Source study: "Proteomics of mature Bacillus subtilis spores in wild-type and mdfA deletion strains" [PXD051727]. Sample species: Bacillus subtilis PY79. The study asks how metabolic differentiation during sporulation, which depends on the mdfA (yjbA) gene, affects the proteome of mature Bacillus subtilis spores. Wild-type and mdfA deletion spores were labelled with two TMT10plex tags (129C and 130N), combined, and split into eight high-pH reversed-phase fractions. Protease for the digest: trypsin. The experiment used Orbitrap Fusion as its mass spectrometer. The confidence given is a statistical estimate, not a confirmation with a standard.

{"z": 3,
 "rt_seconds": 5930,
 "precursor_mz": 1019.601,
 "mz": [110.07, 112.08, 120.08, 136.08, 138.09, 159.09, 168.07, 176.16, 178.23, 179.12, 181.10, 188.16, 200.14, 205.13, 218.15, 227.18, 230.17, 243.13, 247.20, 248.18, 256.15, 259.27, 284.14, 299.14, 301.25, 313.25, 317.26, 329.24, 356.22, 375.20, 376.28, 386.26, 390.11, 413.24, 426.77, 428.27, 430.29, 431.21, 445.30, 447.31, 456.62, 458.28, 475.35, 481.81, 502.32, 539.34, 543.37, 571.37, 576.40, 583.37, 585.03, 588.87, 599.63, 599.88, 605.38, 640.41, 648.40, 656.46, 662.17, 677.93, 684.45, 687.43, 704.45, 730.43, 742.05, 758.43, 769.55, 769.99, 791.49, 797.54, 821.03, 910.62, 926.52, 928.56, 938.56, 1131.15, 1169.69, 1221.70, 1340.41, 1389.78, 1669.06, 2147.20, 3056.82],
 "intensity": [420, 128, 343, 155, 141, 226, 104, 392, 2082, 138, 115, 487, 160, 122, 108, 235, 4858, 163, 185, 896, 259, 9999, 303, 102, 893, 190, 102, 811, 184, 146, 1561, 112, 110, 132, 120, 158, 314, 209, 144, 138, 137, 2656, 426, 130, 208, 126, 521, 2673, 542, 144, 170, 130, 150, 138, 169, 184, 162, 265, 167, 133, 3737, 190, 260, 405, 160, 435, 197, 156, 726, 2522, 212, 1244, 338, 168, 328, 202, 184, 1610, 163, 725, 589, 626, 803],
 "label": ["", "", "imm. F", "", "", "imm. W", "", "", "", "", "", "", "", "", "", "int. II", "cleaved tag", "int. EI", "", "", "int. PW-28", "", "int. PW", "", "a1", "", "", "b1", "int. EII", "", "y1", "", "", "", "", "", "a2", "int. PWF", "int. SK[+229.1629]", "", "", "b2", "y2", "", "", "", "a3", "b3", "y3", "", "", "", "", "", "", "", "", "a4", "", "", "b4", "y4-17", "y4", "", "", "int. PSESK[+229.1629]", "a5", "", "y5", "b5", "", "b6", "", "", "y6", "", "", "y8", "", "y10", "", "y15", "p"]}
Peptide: [+229.1629]-VEIIILPSESK[+229.1629]PAPWFSQTVK[+229.1629]
P(correct): 99%
Alternatives: none in contention
Mods: a TMT 6/10/11-plex tag on the N-terminus, a TMT 6/10/11-plex tag on K11 and a TMT 6/10/11-plex tag on K21 | Elemental formula: C136[13C]12H237N28[15N]3O37 | Share of listed intensity explained: 59% | Cleavages seen: 14 of 20 | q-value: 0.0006 | Organism: Bacillus subtilis | Precursor neutral mass: 3055.781 Da | Order not shown by the fragments: P7-K11, P12-A13, P14-W15